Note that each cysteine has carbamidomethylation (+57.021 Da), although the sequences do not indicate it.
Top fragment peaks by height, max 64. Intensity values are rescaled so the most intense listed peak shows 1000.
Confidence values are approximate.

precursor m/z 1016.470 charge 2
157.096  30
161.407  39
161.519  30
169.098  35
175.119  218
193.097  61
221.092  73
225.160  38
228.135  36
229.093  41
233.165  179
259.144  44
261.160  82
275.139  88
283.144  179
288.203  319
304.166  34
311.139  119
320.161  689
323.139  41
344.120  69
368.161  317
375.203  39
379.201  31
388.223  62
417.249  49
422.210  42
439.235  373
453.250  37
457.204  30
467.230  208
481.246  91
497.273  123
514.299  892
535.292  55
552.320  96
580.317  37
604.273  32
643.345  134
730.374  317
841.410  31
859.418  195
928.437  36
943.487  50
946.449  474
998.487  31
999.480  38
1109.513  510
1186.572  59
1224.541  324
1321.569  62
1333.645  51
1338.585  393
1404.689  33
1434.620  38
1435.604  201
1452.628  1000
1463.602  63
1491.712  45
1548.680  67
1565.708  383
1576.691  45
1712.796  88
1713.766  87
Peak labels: 175.119 -> y1 | 288.203 -> y2 | 417.249 -> y3 | 514.299 -> y4 | 643.345 -> y5 | 730.374 -> y6 | 859.418 -> y7 | 946.449 -> y8 | 1109.513 -> y9 | 1224.541 -> y10 | 1338.585 -> y11 | 1452.628 -> y12 | 1565.708 -> y13 | 157.096 -> b2 | 320.161 -> b3 | 467.230 -> b4 | 580.317 -> b5 | 497.273 -> y4-NH3 | 841.410 -> y7-H2O | 928.437 -> y8-H2O | 1434.620 -> y12-H2O | 1435.604 -> y12-NH3 | 1548.680 -> y13-NH3 | 439.235 -> a4 | 552.320 -> a5 | 193.097 -> internal GY-CO | 221.092 -> internal GY | 228.135 -> internal IN | 229.093 -> internal NN | 233.165 -> internal FI-CO | 261.160 -> internal FI | 283.144 -> internal YF-CO | 311.139 -> internal YF | 344.120 -> internal NND | 368.161 -> internal GYF | 375.203 -> internal FIN | 457.204 -> internal INND | 481.246 -> internal GYFI
Putative IDs:
1) VGYFINNDYSESEPELR: 0.99
Modified residues: none | Calculated mass: 2030.9222 Da | Share of listed intensity explained: 87% | Observed mass: 2030.925 Da

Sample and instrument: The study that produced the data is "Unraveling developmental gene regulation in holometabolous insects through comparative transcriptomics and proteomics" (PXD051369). Material from Bombyx mori was analysed. Sample conditions: material: whole animal; time: egg, freshly laid (white); stage: egg. Proteolytic enzyme: trypsin. Data were collected with HCD fragmentation on Orbitrap Exploris 480.